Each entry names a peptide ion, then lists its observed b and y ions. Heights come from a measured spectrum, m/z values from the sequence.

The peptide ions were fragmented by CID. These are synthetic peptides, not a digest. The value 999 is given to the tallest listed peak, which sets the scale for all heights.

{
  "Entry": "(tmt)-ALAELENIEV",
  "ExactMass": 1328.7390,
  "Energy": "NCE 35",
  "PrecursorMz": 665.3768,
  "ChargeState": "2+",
  "mz_values": [247.129,474.256,485.328,603.298,614.371,716.383,727.455,856.498,970.541,1083.625],
  "intensity_values": [189,54,216,54,108,27,135,189,297,999],
  "ann": ["y2","y4","b3","y5","b4","y6","b5","b6","b7","b8"]
}

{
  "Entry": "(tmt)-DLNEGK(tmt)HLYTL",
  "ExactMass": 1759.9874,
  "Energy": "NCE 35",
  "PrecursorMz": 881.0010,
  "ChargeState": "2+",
  "mz_values": [345.197,396.213,458.281,558.327,572.324,626.856,646.356,652.364,683.398,701.367,708.906,758.388,764.930,815.454,1003.614,1060.635,1115.646,1189.678,1252.705,1303.721,1416.805],
  "intensity_values": [166,15,45,121,106,681,45,136,726,197,151,76,999,379,30,257,121,45,15,45,136],
  "ann": ["b1","y3","b2","b6^2+","b3","b7^2+","y5","y9^2+","b8^2+","b4","y10^2+","b5","b9^2+","b10^2+","y6","y7","b6","y8","b7","y9","y10"]
}

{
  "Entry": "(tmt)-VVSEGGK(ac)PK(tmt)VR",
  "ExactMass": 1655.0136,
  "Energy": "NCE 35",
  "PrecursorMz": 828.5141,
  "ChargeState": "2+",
  "mz_values": [274.187,329.239,428.307,464.769,478.316,506.827,513.295,515.339,571.348,614.864,631.445,644.382,664.398,691.924,701.403,728.498,741.458,758.425,898.604,928.530,955.625,1012.646,1141.689,1228.721,1327.790,1382.841,1481.909],
  "intensity_values": [20,500,350,40,30,230,40,320,60,150,80,729,220,200,130,779,430,180,130,539,160,999,260,709,759,60,330],
  "ann": ["y2","b1","b2","b7^2+","y6^2+","y7^2+","b8^2+","b3","y8^2+","y9^2+","y3","b4","y10^2+","b9^2+","b5","y4","b10^2+","b6","y5","b7","y6","y7","y8","y9","y10","b9","b10"]
}

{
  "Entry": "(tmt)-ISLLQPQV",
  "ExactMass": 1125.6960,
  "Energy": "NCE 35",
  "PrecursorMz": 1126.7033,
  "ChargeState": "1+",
  "mz_values": [343.198,430.286,543.370,656.454,784.456,881.566,1009.624],
  "intensity_values": [40,40,100,250,999,30,220],
  "ann": ["y3","b2","b3","b4","y7","b6","b7"]
}

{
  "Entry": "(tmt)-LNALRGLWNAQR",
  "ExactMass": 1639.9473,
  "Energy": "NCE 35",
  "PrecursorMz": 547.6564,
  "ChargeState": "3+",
  "mz_values": [175.119,303.178,337.672,343.254,374.215,399.263,427.774,457.297,484.316,488.258,500.775,528.334,557.317,577.356,592.836,634.377,641.418,649.857,669.896,674.337,733.925,787.421,844.442,967.625,1338.784],
  "intensity_values": [133,27,13,67,67,306,53,120,253,226,93,400,27,266,93,773,226,266,506,346,999,53,373,27,13],
  "ann": ["y1","y2","y5^2+","b1","y3","b5^2+","b6^2+","b2","b7^2+","y4","y8^2+","b3","y9^2+","b8^2+","y10^2+","b9^2+","b4","y11^2+","b10^2+","y5","b11^2+","y6","y7","b7","b10"]
}

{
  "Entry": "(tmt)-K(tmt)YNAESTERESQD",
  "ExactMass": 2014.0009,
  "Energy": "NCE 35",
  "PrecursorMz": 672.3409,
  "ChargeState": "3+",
  "mz_values": [262.103,294.218,317.643,375.749,432.688,468.289,532.811,576.244,587.428,626.851,633.266,634.279,691.372,750.491,763.322,769.422,833.944,864.369,877.460,935.571,941.489,951.401,1064.614,1080.444,1151.481,1265.524,1428.587],
  "intensity_values": [12,47,12,82,576,176,517,376,59,200,12,999,400,35,47,35,47,153,94,35,35,317,35,117,117,47,47],
  "ann": ["y2","b1^2+","y5^2+","b2^2+","y7^2+","b4^2+","b5^2+","y10^2+","b1","b7^2+","y11^2+","y5","b8^2+","b2","y6","b9^2+","b10^2+","y7","b11^2+","b4","b12^2+","y8","b5","y9","y10","y11","y12"]
}